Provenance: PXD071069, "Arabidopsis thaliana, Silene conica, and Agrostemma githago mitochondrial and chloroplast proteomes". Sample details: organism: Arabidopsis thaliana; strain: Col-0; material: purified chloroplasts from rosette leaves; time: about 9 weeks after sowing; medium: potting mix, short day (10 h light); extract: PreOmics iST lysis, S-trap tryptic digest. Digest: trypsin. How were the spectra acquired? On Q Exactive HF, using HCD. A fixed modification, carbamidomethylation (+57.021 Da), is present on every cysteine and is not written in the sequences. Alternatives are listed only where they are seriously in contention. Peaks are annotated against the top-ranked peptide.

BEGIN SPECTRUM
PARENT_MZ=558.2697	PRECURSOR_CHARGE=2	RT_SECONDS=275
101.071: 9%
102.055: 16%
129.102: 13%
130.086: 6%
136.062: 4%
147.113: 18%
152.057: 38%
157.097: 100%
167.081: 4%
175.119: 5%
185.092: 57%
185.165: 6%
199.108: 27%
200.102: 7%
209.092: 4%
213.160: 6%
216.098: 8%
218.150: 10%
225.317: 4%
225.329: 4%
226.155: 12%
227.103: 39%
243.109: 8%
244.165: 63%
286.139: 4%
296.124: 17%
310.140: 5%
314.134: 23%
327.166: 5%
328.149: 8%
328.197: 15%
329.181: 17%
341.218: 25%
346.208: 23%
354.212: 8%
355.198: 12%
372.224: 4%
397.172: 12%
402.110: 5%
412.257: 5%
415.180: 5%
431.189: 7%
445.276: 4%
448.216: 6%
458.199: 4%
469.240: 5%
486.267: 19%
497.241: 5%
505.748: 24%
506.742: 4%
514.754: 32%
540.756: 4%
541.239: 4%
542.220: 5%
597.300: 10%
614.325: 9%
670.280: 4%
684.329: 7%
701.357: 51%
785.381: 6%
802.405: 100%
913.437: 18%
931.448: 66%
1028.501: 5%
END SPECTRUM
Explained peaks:
  101.071 Imm-Q
  102.055 Imm-E
  129.102 y1-H2O
  130.086 y1-NH3
  147.113 y1
  157.097 a2
  167.081 b2-H2O
  185.092 b2
  199.108 internal PE-CO
  209.092 internal PE-H2O
  216.098 internal SQ
  226.155 y2-H2O
  227.103 internal PE
  243.109 internal QN
  244.165 y2
  286.139 a3
  296.124 b3-H2O
  310.140 internal PET-H2O
  314.134 b3
  328.149 internal PET
  354.212 y3-H2O
  355.198 y3-NH3
  372.224 y3
  397.172 b4-H2O
  415.180 b4
  431.189 internal TSQN
  458.199 internal SQNQ
  469.240 y4-NH3
  486.267 y4
  505.748 y9-H2O++
  514.754 y9++
  597.300 y5-NH3
  614.325 y5
  684.329 y6-NH3
  701.357 y6
  785.381 y7-NH3
  802.405 y7
  913.437 y8-H2O
  931.448 y8
  1028.501 y9
Call: SPETSQNQPK
Match confidence: high, 99%
Not ruled out: nothing close
Precursor mass error: -0.6 ppm
Intensity explained: 80%
Bonds covered: 9 of 9
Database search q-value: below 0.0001
Neutral mass: 1114.525 Da
Order not fixed by the main ion series: none